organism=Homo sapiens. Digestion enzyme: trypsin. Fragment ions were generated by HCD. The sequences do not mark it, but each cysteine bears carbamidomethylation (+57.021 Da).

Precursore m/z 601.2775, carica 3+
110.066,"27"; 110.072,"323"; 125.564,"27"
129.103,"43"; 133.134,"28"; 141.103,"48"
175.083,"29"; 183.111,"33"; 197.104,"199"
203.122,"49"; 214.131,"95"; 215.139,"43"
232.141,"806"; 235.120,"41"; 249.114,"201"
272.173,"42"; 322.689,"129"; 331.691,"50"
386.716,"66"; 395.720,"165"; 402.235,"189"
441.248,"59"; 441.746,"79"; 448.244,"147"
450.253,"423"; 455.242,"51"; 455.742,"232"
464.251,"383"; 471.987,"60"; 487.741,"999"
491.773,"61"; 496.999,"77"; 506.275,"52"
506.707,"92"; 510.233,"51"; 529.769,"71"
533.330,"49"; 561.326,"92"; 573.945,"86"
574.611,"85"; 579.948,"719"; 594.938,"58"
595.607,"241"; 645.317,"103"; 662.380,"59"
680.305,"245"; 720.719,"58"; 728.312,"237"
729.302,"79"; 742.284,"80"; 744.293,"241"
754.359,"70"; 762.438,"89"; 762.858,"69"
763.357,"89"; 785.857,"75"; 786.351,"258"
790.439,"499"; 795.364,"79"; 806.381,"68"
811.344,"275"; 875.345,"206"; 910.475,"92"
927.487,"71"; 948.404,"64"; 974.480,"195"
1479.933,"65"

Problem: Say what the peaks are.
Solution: y2 (232.141), y4 (510.233), y6 (744.293), y7 (875.345), y8²⁺ (506.707), b2 (214.131), b4 (448.244), b5 (561.326), b6 (662.380), b6²⁺ (331.691), b7 (790.439), b7²⁺ (395.720), b8 (927.487), b8²⁺ (464.251), b9²⁺ (529.769), b13²⁺ (785.857), y6-CH4SO (680.305), y7-CH4SO (811.344), y8-CH4SO (948.404), y13-NH3²⁺ (786.351), b2-NH3 (197.104), b6-H2O²⁺ (322.689), b7-H2O²⁺ (386.716), b8-NH3 (910.475), b8-H2O²⁺ (455.242), b8-NH3²⁺ (455.742), a5 (533.330), a7 (762.438), p-CH4SO³⁺ (579.948), p-NH3³⁺ (595.607), internal LT (215.139), internal PH (235.120), H immonium (110.072)

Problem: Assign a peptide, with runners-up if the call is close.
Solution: GRPHLTQHMSM[Oxidation]YDGR, probability 95%; alternatively GRPHLTQHM[Oxidation]SMYDGR, probability 5%
Localization is not certain.

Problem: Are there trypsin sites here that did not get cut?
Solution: None present.

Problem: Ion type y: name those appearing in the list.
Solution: y2, y4, y6, y7 and y8.

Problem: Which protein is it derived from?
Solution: Zinc finger protein 317 (ZNF317, Q96PQ6), residues 205 to 219.

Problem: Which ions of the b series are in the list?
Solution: b2, b4, b5, b6, b7, b8, b9 and b13.